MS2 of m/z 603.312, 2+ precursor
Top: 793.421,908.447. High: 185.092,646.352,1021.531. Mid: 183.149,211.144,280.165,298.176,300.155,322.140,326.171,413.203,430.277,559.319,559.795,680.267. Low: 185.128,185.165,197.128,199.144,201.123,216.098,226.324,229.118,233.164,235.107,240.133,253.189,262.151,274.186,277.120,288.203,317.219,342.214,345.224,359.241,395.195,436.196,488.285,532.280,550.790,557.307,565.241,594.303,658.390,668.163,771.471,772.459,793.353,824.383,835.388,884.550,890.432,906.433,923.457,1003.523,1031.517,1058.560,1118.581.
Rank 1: SPLDFSEAAIR (near certain, 99%)
Modified residues: none
Molecular formula: C53H84N14O18
Calculated mass: 1204.6088 Da
Explained intensity: 83%
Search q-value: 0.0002
Protein: Cysteine--tRNA ligase (cysS, Q8KAK2)
Measured neutral mass: 1204.609 Da
Fragment annotation: 288.203 -> y2, 359.241 -> y3, 430.277 -> y4, 559.319 -> y5, 280.165 -> y5 2+, 646.352 -> y6, 793.421 -> y7, 908.447 -> y8, 1021.531 -> y9, 1118.581 -> y10, 559.795 -> y10 2+, 185.092 -> b2, 298.176 -> b3, 413.203 -> b4, 342.214 -> y3-NH3, 890.432 -> y8-H2O, 1003.523 -> y9-H2O, 550.790 -> y10-H2O 2+, 395.195 -> b4-H2O, 594.303 -> parent-H2O 2+, 183.149 -> PL-CO internal, 185.128 -> AI internal, 201.123 -> LD-CO internal, 211.144 -> PL internal, 229.118 -> LD internal, 235.107 -> FS internal, 326.171 -> PLD internal
Apparently also in the isolation window: TGYLINGAVGLK (2+, m/z 603.35): 317.219 -> y3, 322.140 -> b3, 658.390 -> y7, 771.471 -> y8

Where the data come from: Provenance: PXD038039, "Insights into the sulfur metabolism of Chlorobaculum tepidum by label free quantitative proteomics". The sample analysed here came from Chlorobaculum tepidum TLS. Sample details: material: extracellular sulfur globules; time: 20 hours post incubation. The protein sample was treated with trypsin for digestion. Method used for fragmentation: HCD.